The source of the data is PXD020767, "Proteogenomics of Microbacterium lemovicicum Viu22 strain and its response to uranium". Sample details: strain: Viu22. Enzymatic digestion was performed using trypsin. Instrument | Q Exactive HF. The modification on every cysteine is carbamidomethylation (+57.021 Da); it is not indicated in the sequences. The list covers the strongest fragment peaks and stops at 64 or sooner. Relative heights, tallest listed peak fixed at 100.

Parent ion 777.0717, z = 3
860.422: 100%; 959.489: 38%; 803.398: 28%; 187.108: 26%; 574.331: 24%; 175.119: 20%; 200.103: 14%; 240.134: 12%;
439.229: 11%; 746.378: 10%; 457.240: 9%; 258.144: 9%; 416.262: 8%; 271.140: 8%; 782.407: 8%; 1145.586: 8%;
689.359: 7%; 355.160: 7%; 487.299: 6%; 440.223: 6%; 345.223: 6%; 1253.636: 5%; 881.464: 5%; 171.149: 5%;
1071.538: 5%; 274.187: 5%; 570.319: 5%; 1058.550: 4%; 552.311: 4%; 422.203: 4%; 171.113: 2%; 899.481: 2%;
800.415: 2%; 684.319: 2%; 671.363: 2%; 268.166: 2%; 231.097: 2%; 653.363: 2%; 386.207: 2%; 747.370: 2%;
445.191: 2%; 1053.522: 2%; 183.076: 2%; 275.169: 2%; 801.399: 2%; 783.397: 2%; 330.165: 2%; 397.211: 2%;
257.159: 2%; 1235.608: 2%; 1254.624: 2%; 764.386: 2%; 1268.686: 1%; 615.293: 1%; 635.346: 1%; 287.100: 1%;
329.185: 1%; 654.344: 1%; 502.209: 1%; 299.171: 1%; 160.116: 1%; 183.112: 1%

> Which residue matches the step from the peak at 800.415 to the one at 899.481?
The residue matching the gap of 99.066 is valine (V), residue mass 99.068.

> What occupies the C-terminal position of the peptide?
R, that is, arginine.

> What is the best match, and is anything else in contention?
1) SVAQALTEVDGLSVVGGGDSAAAVR: very high, 99%

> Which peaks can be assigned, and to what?
- y1 +R, 175.12
- y2 +V, 274.19
- y3 +A, 345.22
- y4 +A, 416.26
- y5 +A, 487.30
- y6 +S, 574.33
- y7 +D, 689.36
- y8 +G, 746.38
- y9 +G, 803.40
- y10 +G, 860.42
- y11 +V, 959.49
- y12 +V, 1058.55
- y13 +S, 1145.59
- b2 +SV, 187.11
- b3 +A, 258.14
- b4 +Q, 386.21
- b5 +A, 457.24
- b6 +L, 570.32
- b8 +TE, 800.42
- b9 +V, 899.48
- b11 +DG, 1071.54
- y2-NH3, 257.16
- y10-NH3^2+, 422.20
- b3-H2O, 240.13
- b5-H2O, 439.23
- b6-H2O, 552.31
- b7-H2O, 653.36
- b7-NH3, 654.34
- b8-H2O, 782.41
- b9-H2O, 881.46
- b11-H2O, 1053.52
- b13-H2O, 1253.64
- b13-NH3, 1254.62
- internal-VA, 171.11
- internal-AQ, 200.10
- internal-TE, 231.10
- internal-AQA, 271.14
- internal-GGGD, 287.10
- internal-VAQ, 299.17
- internal-TEV, 330.17
- internal-TEVD, 445.19

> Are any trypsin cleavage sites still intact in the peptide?
None.

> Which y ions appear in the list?
y1, y2, y3, y4, y5, y6, y7, y8, y9, y10, y11, y12 and y13.

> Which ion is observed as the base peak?
m/z 860.422, ion y10, the last 10 residues (GGGDSAAAVR), charge 1+.